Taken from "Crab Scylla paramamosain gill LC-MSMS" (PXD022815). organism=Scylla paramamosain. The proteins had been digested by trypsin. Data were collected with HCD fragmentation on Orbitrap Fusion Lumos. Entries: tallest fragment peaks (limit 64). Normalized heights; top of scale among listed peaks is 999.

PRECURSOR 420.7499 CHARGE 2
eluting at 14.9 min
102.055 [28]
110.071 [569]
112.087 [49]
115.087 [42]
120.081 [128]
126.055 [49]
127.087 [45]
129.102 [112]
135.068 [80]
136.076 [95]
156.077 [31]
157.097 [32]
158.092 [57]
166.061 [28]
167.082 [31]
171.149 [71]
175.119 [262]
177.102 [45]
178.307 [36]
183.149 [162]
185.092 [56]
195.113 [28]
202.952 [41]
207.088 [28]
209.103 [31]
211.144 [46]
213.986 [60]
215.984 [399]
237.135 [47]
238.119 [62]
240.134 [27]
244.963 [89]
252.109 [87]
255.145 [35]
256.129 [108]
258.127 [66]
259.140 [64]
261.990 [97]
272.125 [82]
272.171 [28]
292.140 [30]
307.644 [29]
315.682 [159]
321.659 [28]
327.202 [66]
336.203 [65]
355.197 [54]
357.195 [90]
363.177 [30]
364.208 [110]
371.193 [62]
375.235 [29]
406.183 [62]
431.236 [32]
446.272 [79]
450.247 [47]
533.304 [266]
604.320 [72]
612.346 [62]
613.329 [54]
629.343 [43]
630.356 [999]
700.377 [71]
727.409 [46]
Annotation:
y1 +R: 175.119
y3 +VT: 375.235
y4 +A: 446.272
y5 +S: 533.304
y6 +P: 630.356
y6²⁺: 315.682
y7 +P: 727.409
y7²⁺: 364.208
b2 +LP: 211.144
y1-NH3: 158.092
y2-NH3: 259.140
y6-H2O: 612.346
y6-NH3: 613.329
a2: 183.149
PS-CO internal: 157.097
PS-H2O internal: 167.082
PS internal: 185.092
PP internal: 195.113
PSA-H2O internal: 238.119
PSA internal: 256.129
PSAV internal: 355.197
immonium R-NH3: 112.087
Candidate: LPPSAVTR [0.99]
PTMs: none
Molecular formula: C37H65N11O11
Theoretical neutral mass: 839.4865 Da
Explained intensity: 47%
Species: Scylla paramamosain
Measured neutral mass: 839.485 Da